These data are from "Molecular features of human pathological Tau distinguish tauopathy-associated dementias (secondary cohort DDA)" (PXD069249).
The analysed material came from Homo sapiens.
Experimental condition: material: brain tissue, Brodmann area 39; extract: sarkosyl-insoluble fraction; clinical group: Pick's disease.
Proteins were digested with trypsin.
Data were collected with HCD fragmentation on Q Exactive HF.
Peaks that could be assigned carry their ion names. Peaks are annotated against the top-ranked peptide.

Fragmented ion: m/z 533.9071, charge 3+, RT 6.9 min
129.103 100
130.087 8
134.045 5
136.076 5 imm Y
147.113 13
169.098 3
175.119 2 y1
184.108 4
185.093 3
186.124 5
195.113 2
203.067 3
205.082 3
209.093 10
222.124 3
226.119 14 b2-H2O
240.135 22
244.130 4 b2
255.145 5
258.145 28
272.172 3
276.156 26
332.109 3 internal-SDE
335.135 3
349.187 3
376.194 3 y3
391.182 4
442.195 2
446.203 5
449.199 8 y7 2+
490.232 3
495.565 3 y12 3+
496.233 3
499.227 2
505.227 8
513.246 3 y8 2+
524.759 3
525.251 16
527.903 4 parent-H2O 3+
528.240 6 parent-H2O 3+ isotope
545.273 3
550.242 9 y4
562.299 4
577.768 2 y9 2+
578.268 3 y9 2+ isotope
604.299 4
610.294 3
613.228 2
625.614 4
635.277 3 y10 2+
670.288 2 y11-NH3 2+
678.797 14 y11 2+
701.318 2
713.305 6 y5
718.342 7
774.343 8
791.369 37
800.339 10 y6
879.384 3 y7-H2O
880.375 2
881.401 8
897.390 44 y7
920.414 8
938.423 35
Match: DKSDEKPSYC[Propionamide]NSR
Match confidence: very strong, 99%
Alternatives: none
Chemical formula: C64H102N20O26S | Precursor mass error: -0.0 ppm | Share of listed intensity explained: 26% | Bond coverage: 11 of 12 | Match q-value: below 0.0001 | Observed mass: 1598.699 Da